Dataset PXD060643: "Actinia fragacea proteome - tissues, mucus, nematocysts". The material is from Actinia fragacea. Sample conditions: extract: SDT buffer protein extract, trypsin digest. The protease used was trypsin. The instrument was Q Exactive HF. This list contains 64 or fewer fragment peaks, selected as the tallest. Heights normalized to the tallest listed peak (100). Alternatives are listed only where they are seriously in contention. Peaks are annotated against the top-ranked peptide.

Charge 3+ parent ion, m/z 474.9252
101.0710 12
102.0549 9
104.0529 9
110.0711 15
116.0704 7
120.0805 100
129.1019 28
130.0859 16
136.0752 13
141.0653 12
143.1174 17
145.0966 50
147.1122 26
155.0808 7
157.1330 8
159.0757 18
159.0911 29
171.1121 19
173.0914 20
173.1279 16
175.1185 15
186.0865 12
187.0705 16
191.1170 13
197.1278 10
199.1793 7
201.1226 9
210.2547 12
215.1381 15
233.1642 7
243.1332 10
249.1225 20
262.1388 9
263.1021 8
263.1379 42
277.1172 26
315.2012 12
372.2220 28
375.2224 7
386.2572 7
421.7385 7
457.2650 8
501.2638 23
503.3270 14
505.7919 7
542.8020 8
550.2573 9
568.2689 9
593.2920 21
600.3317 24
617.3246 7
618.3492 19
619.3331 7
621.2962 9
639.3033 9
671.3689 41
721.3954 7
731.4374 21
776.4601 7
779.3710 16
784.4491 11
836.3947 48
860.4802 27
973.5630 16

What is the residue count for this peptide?
It contains 16 residues.

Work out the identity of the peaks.
102.0549: imm E
129.1019: y1-H2O
130.0859: y1-NH3
147.1122: y1
159.0757: a2
187.0705: b2
201.1226: y2-NH3
315.2012: y3
372.2220: y4
501.2638: y5
550.2573: b7-H2O
568.2689: b7
600.3317: y6
621.2962: b8-H2O
639.3033: b8
671.3689: y7
784.4491: y8

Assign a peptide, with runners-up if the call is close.
DAGPGGLAIAVEGPAK (prob. 99%)

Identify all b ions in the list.
b2, b7 and b8.